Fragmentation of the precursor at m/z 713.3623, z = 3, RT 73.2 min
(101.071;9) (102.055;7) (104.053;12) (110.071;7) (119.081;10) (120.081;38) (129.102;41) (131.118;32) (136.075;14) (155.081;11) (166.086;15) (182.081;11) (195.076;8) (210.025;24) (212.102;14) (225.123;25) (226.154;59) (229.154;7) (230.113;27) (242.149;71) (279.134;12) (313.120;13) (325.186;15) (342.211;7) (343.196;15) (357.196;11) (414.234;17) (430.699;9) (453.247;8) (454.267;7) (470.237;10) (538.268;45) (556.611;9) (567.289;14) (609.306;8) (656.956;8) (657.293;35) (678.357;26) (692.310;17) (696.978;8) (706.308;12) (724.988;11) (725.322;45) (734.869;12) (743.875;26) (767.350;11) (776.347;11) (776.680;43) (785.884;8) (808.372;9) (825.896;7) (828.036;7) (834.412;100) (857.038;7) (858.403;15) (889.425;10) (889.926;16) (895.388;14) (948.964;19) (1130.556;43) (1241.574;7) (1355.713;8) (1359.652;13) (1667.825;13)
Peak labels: 182.081 [y1+] | 313.120 [y2+] | 538.268 [y4+] | 609.306 [y5+] | 785.884 [y14++] | 1667.825 [y15+] | 834.412 [y15++] | 948.964 [y17++] | 242.149 [b2+] | 343.196 [b3+] | 825.896 [y15-NH3++] | 889.926 [y16-NH3++] | 225.123 [b2-NH3+] | 325.186 [b3-H2O+] | 453.247 [b4-H2O+] | 357.196 [internal-PKM] | 101.071 [imm(Q)] | 104.053 [imm(M)] | 136.075 [imm(Y)]
Leading candidate: IQTQPGYANTLRDAAPKMY
P(correct): 90%
Alternatives: none
Mods: none; Molecular formula: C94H148N26O29S; Precursor error: +1.1 ppm; Residues whose order the peaks leave open: I1-Q2, G6-A14, P16-K17

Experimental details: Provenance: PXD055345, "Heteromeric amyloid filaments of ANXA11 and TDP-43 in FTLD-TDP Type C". Taxonomy: Homo sapiens. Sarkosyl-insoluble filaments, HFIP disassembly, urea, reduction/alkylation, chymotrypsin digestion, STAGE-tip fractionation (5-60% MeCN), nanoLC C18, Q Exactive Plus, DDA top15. Recorded for this sample: material: prefrontal cortex, sarkosyl-insoluble filament extract; clinical group: FTLD-TDP type C; extract: sarkosyl-insoluble, chymotrypsin digest; fraction: 1. Cleavage enzyme: chymotrypsin. Measured on Q Exactive Plus (HCD).